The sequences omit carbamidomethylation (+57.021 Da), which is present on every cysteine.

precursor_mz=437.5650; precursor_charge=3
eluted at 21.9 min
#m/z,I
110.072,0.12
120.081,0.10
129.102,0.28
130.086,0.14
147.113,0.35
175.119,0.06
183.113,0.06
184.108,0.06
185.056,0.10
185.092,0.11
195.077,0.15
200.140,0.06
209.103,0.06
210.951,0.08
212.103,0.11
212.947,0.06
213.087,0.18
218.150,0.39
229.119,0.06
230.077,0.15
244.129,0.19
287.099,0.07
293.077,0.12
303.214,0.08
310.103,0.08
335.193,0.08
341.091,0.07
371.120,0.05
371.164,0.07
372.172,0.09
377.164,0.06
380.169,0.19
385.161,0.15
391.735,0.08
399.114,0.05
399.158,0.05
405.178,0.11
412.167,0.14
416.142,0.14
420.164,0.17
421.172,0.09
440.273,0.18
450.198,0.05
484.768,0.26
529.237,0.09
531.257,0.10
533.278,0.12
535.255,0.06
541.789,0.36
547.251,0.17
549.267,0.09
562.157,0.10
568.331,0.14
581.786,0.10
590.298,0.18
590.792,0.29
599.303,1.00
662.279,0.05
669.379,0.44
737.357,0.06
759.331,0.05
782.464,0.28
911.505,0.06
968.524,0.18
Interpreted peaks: y1 at 147.113; y2 at 303.214; y3 at 440.273; y4 at 568.331; y5 at 669.379; y5²⁺ at 335.193; y6 at 782.464; y6²⁺ at 391.735; y7 at 911.505; y8 at 968.524; y8²⁺ at 484.768; y9²⁺ at 541.789; y10²⁺ at 599.303; b2 at 229.119; y1-H2O at 129.102; y1-NH3 at 130.086; y9-NH3²⁺ at 533.278; y10-H2O²⁺ at 590.298; y10-NH3²⁺ at 590.792; N[Deamidated]N internal at 230.077; N[Deamidated]NG internal at 287.099; N[Deamidated]NGE internal at 416.142; imm(H) at 110.072
What it could be:
1. LN[Deamidated]NGEITQHRK: 0.99
Modified residues: deamidation on N2 | Chemical formula: C54H91N19O19 | Matched intensity: 54% | Cleavages seen: 10 of 10 | Protein match: C4b-binding protein alpha chain (C4BPA, P04003) | Location: 370-380 | Stretches of unproven order: none

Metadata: The sample derives from Homo sapiens. Proteins were cut into peptides with trypsin. The fragmentation method was HCD.